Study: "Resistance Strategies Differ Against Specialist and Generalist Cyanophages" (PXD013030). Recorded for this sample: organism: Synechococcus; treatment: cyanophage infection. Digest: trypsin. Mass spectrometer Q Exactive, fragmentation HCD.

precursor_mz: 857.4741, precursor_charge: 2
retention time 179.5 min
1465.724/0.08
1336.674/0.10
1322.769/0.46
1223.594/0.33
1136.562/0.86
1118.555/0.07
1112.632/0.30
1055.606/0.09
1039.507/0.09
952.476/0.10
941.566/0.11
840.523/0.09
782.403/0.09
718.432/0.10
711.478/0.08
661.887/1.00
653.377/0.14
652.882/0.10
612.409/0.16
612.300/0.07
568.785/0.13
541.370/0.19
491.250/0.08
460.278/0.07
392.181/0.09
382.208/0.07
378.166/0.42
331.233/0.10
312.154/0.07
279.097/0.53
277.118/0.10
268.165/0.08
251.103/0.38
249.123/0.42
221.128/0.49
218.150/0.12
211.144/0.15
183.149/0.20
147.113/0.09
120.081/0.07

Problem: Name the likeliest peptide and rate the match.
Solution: DYLPLGNTEVAPIIAK
Certainty: 0.99

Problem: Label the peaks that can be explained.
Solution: 147.11 is y1 | 218.15 is y2 | 331.23 is y3 | 541.37 is y5 | 612.41 is y6 | 711.48 is y7 | 840.52 is y8 | 941.57 is y9 | 1055.61 is y10 | 1112.63 is y11 | 1322.77 is y13 | 661.89 is y13(2+) | 718.43 is y14(2+) | 279.10 is b2 | 392.18 is b3 | 652.88 is y13-H2O(2+) | 653.38 is y13-NH3(2+) | 251.10 is a2 | 183.15 is internal-LP-CO | 211.14 is internal-LP | 268.17 is internal-PLG | 382.21 is internal-PLGN | 612.30 is internal-PLGNTE

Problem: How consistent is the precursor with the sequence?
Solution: m/z calculated: 857.4747. Resulting error: -0.7 ppm.

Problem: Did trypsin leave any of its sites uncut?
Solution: There are none.

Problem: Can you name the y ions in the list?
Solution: y1, y2, y3, y5, y6, y7, y8, y9, y10, y11, y13 and y14.

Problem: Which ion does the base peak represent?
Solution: At m/z 661.887: y13(2+), corresponding to the last 13 residues (PLGNTEVAPIIAK), charge 2+.